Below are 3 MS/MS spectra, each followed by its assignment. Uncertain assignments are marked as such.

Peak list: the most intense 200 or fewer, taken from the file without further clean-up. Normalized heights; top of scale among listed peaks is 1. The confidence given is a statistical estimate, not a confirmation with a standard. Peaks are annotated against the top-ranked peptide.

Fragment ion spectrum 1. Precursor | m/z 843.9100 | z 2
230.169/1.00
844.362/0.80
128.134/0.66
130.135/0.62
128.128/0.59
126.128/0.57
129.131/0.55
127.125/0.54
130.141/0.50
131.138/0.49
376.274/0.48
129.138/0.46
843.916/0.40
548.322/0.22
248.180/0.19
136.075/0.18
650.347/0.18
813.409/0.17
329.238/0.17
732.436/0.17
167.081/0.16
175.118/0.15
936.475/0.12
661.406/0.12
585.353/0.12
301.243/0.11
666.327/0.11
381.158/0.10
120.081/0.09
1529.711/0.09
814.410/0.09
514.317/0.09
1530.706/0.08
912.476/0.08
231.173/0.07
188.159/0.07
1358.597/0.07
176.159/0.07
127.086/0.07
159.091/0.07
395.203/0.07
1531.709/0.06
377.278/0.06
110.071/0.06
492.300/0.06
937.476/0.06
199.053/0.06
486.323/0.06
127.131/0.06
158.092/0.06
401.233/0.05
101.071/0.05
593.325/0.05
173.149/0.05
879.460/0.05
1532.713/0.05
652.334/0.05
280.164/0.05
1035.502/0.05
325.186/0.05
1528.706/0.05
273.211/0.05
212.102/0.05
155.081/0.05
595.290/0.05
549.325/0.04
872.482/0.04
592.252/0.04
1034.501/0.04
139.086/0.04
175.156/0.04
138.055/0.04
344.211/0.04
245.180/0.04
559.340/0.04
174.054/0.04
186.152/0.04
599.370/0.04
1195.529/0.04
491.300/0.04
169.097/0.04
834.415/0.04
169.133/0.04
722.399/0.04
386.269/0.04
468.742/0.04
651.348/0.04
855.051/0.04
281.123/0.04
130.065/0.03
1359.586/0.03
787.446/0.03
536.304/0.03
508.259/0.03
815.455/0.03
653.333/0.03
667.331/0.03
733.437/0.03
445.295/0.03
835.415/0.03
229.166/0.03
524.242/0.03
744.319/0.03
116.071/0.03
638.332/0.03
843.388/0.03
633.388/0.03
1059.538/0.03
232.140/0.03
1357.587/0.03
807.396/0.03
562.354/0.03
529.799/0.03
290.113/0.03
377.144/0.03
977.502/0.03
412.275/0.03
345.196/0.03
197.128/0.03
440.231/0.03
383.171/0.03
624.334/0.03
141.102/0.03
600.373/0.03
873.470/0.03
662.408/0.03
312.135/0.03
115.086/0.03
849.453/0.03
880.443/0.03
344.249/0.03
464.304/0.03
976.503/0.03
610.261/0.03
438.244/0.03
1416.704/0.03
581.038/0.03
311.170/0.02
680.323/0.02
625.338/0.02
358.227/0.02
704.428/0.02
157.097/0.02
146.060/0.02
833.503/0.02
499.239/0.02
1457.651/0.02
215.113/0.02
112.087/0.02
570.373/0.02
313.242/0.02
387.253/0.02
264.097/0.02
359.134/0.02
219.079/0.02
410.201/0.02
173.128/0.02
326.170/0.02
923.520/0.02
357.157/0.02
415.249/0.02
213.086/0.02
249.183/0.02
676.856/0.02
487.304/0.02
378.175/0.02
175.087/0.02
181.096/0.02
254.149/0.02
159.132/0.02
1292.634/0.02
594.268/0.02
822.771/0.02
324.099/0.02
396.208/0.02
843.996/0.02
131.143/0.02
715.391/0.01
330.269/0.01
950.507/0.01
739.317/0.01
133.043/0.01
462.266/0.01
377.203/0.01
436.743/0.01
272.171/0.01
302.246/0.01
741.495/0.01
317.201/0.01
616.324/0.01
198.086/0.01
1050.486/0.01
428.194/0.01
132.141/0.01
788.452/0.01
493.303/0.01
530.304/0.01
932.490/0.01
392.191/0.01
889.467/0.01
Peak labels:
175.12  y1 +R
232.14  y2 +G
395.20  y3 +Y
524.24  y4 +E
1035.50  y8
1195.53  y9 +C(+57.02)
1358.60  y10 +Y
329.24  b1 +(+229.16)-V
492.30  b2 +Y
652.33  b3 +C(+57.02)
977.50  b6 +PVQ(+0.98)
1292.63  b8 +WE
158.09  y1-NH3
215.11  y2-NH3
378.18  y3-NH3
301.24  a1
464.30  a2
624.33  a3
112.09  immonium R-NH3
133.04  immonium C(cam)
136.08  immonium Y
159.09  immonium W
230.17  cleaved tag
126.13  reporter ion
127.13  reporter ion
127.13  reporter ion
128.13  reporter ion
128.13  reporter ion
129.13  reporter ion
129.14  reporter ion
130.14  reporter ion
130.14  reporter ion
131.14  reporter ion
131.14  reporter ion
132.14  reporter ion iso1
231.17  cleaved tag iso1
302.25  a1 iso1
396.21  y3 iso1
493.30  b2 iso1
653.33  b3 iso1
Rank 1: (+229.16)-VYC(+57.02)PVQ(+0.98)WEYGR (0.80)
Neutral mass: 1685.805 Da

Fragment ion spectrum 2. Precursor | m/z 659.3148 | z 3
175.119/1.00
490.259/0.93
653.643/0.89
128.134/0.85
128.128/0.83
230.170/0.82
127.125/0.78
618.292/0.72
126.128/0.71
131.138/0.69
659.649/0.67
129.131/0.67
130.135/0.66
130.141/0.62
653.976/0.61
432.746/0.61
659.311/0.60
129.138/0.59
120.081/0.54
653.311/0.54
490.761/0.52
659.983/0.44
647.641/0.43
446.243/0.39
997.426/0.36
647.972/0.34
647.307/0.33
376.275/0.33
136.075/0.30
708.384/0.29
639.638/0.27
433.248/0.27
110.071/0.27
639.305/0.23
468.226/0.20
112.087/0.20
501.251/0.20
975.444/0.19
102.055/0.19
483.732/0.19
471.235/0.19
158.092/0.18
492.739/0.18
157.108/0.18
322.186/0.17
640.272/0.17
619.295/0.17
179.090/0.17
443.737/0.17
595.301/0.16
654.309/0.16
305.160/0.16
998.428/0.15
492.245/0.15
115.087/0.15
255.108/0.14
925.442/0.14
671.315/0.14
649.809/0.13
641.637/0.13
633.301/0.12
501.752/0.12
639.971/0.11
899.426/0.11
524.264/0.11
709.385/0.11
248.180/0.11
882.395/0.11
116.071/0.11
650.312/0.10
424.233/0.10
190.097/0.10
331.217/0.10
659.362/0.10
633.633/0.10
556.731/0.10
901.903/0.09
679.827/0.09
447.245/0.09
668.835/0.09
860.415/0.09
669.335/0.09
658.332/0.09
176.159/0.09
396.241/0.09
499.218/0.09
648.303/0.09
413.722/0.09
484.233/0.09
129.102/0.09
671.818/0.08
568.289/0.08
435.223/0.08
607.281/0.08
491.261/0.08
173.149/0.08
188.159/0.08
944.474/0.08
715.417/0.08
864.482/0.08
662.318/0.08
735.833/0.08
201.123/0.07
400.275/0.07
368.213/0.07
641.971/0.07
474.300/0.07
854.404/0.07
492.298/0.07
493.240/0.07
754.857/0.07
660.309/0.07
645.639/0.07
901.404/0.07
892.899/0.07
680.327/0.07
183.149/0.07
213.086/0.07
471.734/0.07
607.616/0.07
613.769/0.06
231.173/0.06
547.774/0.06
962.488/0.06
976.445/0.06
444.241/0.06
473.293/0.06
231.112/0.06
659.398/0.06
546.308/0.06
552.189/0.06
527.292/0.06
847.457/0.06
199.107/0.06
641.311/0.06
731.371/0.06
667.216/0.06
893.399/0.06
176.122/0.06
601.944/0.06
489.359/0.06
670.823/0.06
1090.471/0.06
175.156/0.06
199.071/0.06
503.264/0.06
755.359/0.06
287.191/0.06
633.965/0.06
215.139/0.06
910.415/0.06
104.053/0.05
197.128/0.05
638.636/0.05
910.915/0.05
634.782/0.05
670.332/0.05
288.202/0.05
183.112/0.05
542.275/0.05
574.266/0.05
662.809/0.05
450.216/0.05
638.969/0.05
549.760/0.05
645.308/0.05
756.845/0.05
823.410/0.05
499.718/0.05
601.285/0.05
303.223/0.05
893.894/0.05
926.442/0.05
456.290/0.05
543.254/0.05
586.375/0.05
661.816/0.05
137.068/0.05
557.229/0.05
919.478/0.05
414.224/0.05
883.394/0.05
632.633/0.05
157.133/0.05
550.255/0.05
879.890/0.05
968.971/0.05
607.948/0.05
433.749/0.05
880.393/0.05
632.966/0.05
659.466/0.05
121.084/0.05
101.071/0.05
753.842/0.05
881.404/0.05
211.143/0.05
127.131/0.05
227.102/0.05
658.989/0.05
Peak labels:
175.12  y1 +R
322.19  y2 +F
524.26  y4 +AM
595.30  y5 +A
708.38  y6 +L
864.48  y7 +R
432.75  y7++
490.26  y8++ +D
547.77  y9++ +D
679.83  y11++ +IE(+21.98)
331.22  b1 +(+229.16)-T
446.24  b2 +D
503.26  b3 +G
618.29  b4 +D
731.37  b5 +I
882.40  b6 +E(+21.98)
997.43  b7 +D
634.78  b9++ +DR
157.11  y1-H2O
158.09  y1-NH3
305.16  y2-NH3
847.46  y7-NH3
424.23  y7-NH3++
962.49  y8-NH3
670.82  y11-H2O++
671.32  y11-NH3++
756.85  y13-H2O++
753.84  b12-NH3++
892.90  b14-NH3++
303.22  a1
854.40  a6
653.31  p-H2O+++
653.64  p-NH3+++
659.31  p+++
104.05  immonium M
112.09  immonium R-NH3
120.08  immonium F
230.17  cleaved tag
126.13  reporter ion
127.13  reporter ion
127.13  reporter ion
128.13  reporter ion
128.13  reporter ion
129.13  reporter ion
129.14  reporter ion
130.14  reporter ion
130.14  reporter ion
131.14  reporter ion
121.08  immonium F iso1
176.12  y1 iso1
231.17  cleaved tag iso1
433.25  y7++ iso1
433.75  y7++ iso2
447.25  b2 iso1
490.76  y8++ iso1
491.26  y8++ iso2
619.30  b4 iso1
653.98  p-NH3+++ iso1
654.31  p-NH3+++ iso2
671.82  y11-NH3++ iso1
680.33  y11++ iso1
709.39  y6 iso1
883.39  b6 iso1
893.40  b14-NH3++ iso1
893.89  b14-NH3++ iso2
998.43  b7 iso1
Rank 1: (+229.16)-TDGDIEDDRLAAMFR with a sodium ion in place of a proton (+21.982 Da) (unlocalised) (0.90)
Species: Mus musculus | Neutral mass: 1974.923 Da

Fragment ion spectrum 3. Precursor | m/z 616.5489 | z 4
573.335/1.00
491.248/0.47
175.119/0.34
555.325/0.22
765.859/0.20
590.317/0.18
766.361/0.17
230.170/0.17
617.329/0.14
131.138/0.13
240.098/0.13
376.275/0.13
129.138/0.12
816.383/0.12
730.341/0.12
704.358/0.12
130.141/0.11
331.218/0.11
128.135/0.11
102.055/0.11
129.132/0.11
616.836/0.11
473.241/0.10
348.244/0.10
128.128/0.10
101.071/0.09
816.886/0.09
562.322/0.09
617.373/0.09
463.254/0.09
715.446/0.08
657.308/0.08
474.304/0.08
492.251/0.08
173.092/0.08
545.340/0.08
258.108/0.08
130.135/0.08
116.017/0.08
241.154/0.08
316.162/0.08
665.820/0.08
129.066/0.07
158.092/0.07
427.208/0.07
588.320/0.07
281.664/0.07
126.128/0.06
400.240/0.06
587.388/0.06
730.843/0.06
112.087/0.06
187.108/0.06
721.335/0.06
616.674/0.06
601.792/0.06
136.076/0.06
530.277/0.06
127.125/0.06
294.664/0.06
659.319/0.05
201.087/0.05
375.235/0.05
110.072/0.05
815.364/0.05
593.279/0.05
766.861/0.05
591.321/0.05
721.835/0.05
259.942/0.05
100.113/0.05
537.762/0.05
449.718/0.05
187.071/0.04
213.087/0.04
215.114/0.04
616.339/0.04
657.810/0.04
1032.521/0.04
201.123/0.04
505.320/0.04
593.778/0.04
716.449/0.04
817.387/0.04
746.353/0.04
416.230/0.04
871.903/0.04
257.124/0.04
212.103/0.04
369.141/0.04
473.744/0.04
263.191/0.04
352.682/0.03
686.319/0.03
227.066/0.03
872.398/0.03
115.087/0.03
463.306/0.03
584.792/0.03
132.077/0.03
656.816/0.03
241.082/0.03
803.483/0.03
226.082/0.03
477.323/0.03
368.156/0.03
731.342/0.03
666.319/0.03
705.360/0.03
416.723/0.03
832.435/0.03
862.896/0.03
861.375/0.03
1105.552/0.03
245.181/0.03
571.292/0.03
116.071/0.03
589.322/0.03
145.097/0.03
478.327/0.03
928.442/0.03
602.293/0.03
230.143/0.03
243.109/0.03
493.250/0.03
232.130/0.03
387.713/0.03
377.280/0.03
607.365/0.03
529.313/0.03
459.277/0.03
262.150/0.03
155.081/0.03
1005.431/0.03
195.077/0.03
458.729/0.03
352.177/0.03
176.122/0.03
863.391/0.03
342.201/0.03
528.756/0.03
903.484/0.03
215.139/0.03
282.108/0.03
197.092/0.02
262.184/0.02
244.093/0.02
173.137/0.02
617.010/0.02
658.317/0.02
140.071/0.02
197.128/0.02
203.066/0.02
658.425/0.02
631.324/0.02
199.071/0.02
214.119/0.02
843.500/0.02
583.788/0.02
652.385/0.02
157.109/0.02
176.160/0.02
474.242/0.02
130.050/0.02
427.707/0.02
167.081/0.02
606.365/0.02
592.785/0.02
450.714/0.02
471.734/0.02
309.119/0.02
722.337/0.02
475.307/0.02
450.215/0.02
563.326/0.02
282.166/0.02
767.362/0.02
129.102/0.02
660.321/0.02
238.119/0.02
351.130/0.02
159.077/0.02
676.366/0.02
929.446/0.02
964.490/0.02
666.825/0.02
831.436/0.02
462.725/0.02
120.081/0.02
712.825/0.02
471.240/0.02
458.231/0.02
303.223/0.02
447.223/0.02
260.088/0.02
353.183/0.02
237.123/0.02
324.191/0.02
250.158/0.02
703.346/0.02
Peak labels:
175.12  y1 +R
459.28  y3 +QR
230.14  y3++
588.32  y4 +E
294.66  y4++
703.35  y5 +D
352.18  y5++
473.24  y7++ +LE
537.76  y8++ +E
601.79  y9++ +Q
665.82  y10++ +Q
730.34  y11++ +E
765.86  y12++ +A
816.38  y13++ +T
331.22  b1 +(+229.16)-T
491.25  b2 +C(+57.02)
590.32  b3 +V
704.36  b4 +N
157.11  y1-H2O
158.09  y1-NH3
571.29  y4-NH3
686.32  y5-NH3
815.36  y6-NH3
928.44  y7-NH3
528.76  y8-H2O++
592.79  y9-H2O++
593.28  y9-NH3++
656.82  y10-H2O++
657.31  y10-NH3++
721.34  y11-H2O++
871.90  y14-NH3++
303.22  a1
463.25  a2
562.32  a3
676.37  a4
101.07  immonium Q
102.06  immonium E
112.09  immonium R-NH3
230.17  cleaved tag
126.13  reporter ion
127.13  reporter ion
128.13  reporter ion
128.14  reporter ion
129.13  reporter ion
129.14  reporter ion
130.14  reporter ion
130.14  reporter ion
131.14  reporter ion
176.12  y1 iso1
473.74  y7++ iso1
474.24  y7++ iso2
492.25  b2 iso1
563.33  a3 iso1
589.32  y4 iso1
591.32  b3 iso1
593.78  y9-NH3++ iso1
602.29  y9++ iso1
657.81  y10-NH3++ iso1
658.32  y10-NH3++ iso2
666.32  y10++ iso1
666.83  y10++ iso2
705.36  b4 iso1
721.84  y11-H2O++ iso1
722.34  y11-H2O++ iso2
730.84  y11++ iso1
731.34  y11++ iso2
766.36  y12++ iso1
766.86  y12++ iso2
767.36  y12++ iso3
816.89  y13++ iso1
817.39  y13++ iso2
872.40  y14-NH3++ iso1
929.45  y7-NH3 iso1
Rank 1: (+229.16)-TC(+57.02)VNQTAEQQELEDEQRR (0.99)
Modifications: a TMT 6/10/11-plex tag on the N-terminus and carbamidomethylation on C2 | Chemical formula: C95[13C]4H164N31[15N]O39S | Precursor error: +0.3 ppm | Neutral mass: 2462.166 Da

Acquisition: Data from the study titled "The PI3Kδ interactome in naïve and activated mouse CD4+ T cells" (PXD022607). The sample is from Mus musculus. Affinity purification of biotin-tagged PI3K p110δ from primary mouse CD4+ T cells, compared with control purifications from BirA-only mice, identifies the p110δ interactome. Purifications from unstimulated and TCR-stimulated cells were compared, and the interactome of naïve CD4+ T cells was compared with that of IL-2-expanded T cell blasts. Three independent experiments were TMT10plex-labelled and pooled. Sample details: material: CD4+ T cell blasts; extract: streptavidin affinity purification; mixed: p110δ-AviTag vs control pull-down, unstimulated vs TCR-stimulated. The proteins were cleaved with trypsin. Which instrument and fragmentation? Q Exactive Plus and HCD.